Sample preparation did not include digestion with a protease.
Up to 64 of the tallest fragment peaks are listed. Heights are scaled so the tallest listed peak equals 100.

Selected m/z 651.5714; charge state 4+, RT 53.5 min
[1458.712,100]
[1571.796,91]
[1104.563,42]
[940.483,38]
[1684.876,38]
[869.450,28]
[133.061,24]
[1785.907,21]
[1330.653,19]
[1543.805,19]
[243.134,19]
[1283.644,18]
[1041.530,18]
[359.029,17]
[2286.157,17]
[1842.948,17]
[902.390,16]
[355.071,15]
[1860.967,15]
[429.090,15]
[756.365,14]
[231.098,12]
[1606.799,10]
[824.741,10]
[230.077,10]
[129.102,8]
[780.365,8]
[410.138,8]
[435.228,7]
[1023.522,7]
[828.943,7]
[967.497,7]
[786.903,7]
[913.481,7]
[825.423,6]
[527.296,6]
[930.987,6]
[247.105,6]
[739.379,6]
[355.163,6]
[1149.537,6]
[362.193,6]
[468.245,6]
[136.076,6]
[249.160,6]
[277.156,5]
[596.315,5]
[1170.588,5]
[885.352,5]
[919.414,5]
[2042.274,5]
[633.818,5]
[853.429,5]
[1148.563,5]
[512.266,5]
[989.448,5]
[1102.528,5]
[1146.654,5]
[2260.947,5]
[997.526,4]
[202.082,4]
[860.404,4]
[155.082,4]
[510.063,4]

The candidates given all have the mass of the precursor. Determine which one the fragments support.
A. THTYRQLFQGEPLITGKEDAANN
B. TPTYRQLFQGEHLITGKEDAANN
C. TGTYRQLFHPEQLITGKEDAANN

Candidate C. Matching the b and y ions to the spectrum gives 9 for A, 9 for B and 12 for C.

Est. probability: 0.99
Ions assigned: 133.06 y1; 136.08 Y immonium; 230.08 y2-NH3; 247.11 y2; 355.16 int. PEQ; 468.25 int. PEQL; 902.39 y9-NH3; 913.48 b16-NH3^2; 919.41 y9; 967.50 b8; 1041.53 b18-H2O^2; 1104.56 b9; 1170.59 b21-NH3^2; 1330.65 b11; 1458.71 b12; 1543.81 a13; 1571.80 b13; 1684.88 b14; 1785.91 b15; 1842.95 b16; 2286.16 b20